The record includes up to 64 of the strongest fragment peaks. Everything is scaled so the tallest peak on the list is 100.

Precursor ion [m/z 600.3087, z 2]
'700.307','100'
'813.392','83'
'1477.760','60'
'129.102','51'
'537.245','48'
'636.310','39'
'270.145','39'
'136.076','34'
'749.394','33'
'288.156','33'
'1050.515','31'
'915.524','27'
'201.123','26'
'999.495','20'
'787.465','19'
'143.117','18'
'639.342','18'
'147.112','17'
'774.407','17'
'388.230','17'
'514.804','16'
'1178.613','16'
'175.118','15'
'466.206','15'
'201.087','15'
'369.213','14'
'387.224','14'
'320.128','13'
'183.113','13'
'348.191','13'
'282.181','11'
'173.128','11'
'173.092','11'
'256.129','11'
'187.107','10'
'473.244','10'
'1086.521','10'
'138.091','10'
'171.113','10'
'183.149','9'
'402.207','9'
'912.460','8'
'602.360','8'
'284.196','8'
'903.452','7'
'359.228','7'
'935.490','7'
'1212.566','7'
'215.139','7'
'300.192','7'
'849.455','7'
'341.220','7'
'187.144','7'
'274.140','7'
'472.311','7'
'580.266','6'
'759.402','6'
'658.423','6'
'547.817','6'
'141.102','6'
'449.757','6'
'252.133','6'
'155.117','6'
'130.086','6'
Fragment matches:
175.118: y1 +R
466.206: y4 +SM[Oxidation]G
537.245: y5 +A
700.307: y6 +Y
813.392: y7 +L
912.460: y8 +V
999.495: y9 +S
1086.521: y10 +S
201.123: b2 +LS
288.156: b3 +S
387.224: b4 +V
402.207: y4-CH4SO
473.244: y5-CH4SO
636.310: y6-CH4SO
749.394: y7-CH4SO
935.490: y9-CH4SO
183.113: b2-H2O
270.145: b3-H2O
369.213: b4-H2O
173.128: a2
359.228: a4
187.107: int(SV)
256.129: int(SSV-H2O)
274.140: int(SSV)
282.181: int(SVL-H2O)
300.192: int(SVL)
348.191: int(LYA)
136.076: imm(Y)
Match: LSSVLYASM[Oxidation]GR
Reliability: 99%
Also possible: none found
Mods: oxidation on M9
Error: +1.0 ppm
Cleavages seen: 8 of 10
Measured neutral mass: 1198.603 Da
Order not fixed by the main ion series: S8-G10

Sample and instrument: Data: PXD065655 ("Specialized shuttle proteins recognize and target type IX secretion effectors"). Sample source (organism): Flavobacterium johnsoniae. Sample details: strain: CJ1827 (streptomycin-resistant derivative of ATCC 17061); material: cell lysate; medium: Casitone Yeast Extract (CYE); extract: anti-GFP co-immunoprecipitation after DSSO cross-linking. Proteolysis: trypsin. Data were collected on Q Exactive Plus. Fragment m/z values are singly charged equivalents where a charge could be assigned, and as recorded otherwise.